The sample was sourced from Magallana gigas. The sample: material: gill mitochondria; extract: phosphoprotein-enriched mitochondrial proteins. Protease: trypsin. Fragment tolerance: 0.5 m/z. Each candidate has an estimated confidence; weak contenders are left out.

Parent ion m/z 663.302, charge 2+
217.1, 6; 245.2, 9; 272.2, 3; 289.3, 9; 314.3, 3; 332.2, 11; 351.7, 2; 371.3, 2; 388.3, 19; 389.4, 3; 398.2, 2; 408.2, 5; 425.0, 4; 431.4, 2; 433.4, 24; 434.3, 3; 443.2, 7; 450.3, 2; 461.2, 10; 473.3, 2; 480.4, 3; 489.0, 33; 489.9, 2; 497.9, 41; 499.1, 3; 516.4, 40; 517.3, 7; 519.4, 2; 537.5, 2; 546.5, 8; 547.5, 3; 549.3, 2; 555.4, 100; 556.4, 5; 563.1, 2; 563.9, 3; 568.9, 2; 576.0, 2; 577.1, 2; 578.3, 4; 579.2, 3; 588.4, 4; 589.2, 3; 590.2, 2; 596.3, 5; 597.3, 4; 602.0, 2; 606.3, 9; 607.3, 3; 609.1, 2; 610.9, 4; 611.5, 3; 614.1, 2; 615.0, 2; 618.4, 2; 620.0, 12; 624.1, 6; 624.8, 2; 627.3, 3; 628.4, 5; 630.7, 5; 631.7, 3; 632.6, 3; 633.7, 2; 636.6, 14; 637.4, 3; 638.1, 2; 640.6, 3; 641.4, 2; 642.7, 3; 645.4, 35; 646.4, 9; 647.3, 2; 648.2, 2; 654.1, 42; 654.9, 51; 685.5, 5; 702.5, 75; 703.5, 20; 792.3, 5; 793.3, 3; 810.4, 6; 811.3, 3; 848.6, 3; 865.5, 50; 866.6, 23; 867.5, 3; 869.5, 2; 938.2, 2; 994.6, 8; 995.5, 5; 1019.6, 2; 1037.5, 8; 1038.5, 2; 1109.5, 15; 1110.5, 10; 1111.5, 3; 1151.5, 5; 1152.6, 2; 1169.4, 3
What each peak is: 289.3 [y2+ +NR], 388.3 [y3+ +V], 516.4 [y4+ +K], 645.4 [y5+ +E], 702.5 [y6+ +G], 865.5 [y7+ +Y], 433.4 [y7++], 994.6 [y8+ +E], 497.9 [y8++], 1109.5 [y9+ +D], 555.4 [y9++], 620.0 [y10++ +E], 217.1 [b2+ +SE], 332.2 [b3+ +D], 461.2 [b4+ +E], 810.4 [b7+ +YGE], 1037.5 [b9+ +KV], 1151.5 [b10+ +N], 272.2 [y2-NH3+], 627.3 [y5-H2O+], 628.4 [y5-NH3+], 685.5 [y6-NH3+], 489.0 [y8-H2O++], 546.5 [y9-H2O++], 443.2 [b4-H2O+], 606.3 [b5-H2O+], 792.3 [b7-H2O+], 596.3 [a5+], 654.1 [precursor-H2O++], 389.4 [y3+ iso1], 517.3 [y4+ iso1], 607.3 [b5-H2O+ iso1], 646.4 [y5+ iso1], 703.5 [y6+ iso1], 793.3 [b7-H2O+ iso1], 811.3 [b7+ iso1], 866.6 [y7+ iso1], 995.5 [y8+ iso1], 1038.5 [b9+ iso1], 1110.5 [y9+ iso1], 1152.6 [b10+ iso1]
First choice: SEDEYGEKVNR
How sure: very high, 99%
Calculated monoisotopic mass: 1324.5895 Da; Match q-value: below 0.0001; Measured neutral mass: 1324.589 Da; Stretches of unproven order: none